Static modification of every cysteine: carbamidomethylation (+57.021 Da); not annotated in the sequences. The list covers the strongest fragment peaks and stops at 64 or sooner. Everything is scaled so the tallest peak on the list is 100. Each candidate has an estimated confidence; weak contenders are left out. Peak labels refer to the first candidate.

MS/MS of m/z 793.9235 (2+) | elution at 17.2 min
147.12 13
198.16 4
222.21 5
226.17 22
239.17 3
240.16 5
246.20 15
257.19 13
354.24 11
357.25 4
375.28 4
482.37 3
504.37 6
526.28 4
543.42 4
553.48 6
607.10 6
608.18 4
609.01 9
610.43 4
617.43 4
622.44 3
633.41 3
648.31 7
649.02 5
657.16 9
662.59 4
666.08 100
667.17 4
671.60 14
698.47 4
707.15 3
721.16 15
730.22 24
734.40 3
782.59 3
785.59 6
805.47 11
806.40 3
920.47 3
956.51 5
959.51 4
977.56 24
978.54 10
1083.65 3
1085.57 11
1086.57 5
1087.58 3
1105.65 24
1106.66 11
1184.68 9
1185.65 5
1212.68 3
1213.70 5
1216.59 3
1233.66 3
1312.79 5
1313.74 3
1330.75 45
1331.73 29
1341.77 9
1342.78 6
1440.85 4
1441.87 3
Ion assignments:
147.12 y1
239.17 b2-H2O
240.16 b2-NH3
246.20 y2
257.19 b2
354.24 b3
357.25 y3-H2O
375.28 y3
482.37 b4
504.37 y4
553.48 y10 2+
610.43 b5
617.43 y11 2+
633.41 y5
657.16 y12-H2O 2+
666.08 y12 2+
671.60 b12 2+
721.16 b13 2+ or y13-H2O 2+
730.22 y13 2+
734.40 y6
782.59 b7
805.47 y7
806.40 y7 iso1
920.47 y8
959.51 y9-H2O
977.56 y9
978.54 y9 iso1
1083.65 b10
1105.65 y10
1106.66 y10 iso1
1184.68 a11
1212.68 b11
1216.59 y11-NH3
1233.66 y11
1312.79 y12-H2O
1330.75 y12
1331.73 y12 iso1
1341.77 b12
1342.78 b12 iso1
Peptide call: KKPQKGDATEEEVK (very high, 99%)
Mods: none
Elemental formula: C67H115N19O25
Error: +0.8 ppm
Cleavages seen: 13 of 13
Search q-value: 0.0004
Observed mass: 1585.832 Da
Order not fixed by the main ion series: none

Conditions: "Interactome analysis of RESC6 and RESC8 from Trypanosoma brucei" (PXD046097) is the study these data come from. Organism(s): Trypanosoma brucei. Recorded for this sample: strain: procyclic form 29-13; material: mitochondrial extract; extract: streptavidin pulldown of biotinylated proteins; genotype: parental (no TurboID). The digestion used trypsin. Spectra were acquired by HCD fragmentation; the instrument was Orbitrap Fusion Lumos. Low-resolution MS/MS; allow 0.5 m/z on fragment masses.